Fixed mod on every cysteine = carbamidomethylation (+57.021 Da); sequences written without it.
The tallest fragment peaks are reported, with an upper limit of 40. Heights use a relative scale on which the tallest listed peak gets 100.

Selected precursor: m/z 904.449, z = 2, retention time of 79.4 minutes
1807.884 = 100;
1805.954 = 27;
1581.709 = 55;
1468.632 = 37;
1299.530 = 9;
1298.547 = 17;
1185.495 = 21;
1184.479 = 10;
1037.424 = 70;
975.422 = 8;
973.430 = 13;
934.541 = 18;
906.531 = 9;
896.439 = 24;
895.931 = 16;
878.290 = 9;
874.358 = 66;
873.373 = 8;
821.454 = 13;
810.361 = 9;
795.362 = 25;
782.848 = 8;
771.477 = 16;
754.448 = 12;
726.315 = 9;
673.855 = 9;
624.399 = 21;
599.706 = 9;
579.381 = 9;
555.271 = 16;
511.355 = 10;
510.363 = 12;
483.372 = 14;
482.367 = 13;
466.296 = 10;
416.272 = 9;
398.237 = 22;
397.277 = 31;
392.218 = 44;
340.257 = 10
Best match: ILLGLNFYGM[Oxidation]DYSASK
Conf.: near certain
Modifications: oxidation on M10; Calculated monoisotopic mass: 1806.8862 Da; Explained intensity: 75%; Protein match: Chitinase domain-containing protein 1 (CHID1, Q5EAB4); Residues: 295-310; Stretches of unproven order: G9-D11, S13-K16
Fragment ions: 392.218 = y4 | 555.271 = y5 | 874.358 = y8 | 1037.424 = y9 | 1184.479 = y10 | 1298.547 = y11 | 1468.632 = y13 | 1581.709 = y14 | 340.257 = b3 | 397.277 = b4 | 510.363 = b5 | 624.399 = b6 | 771.477 = b7 | 934.541 = b8 | 810.361 = y8-CH4SO | 726.315 = y13-NH3 2+ | 782.848 = y14-NH3 2+ | 754.448 = b7-NH3 | 482.367 = a5 | 895.931 = parent-NH3 2+ | 1807.884 = parent | 398.237 = int. LGLN | 896.439 = parent-NH3 2+ isotope

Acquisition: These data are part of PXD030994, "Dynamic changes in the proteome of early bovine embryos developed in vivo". The sample analysed here came from Bos taurus. For digestion, trypsin was used. Acquisition instrument: timsTOF Pro.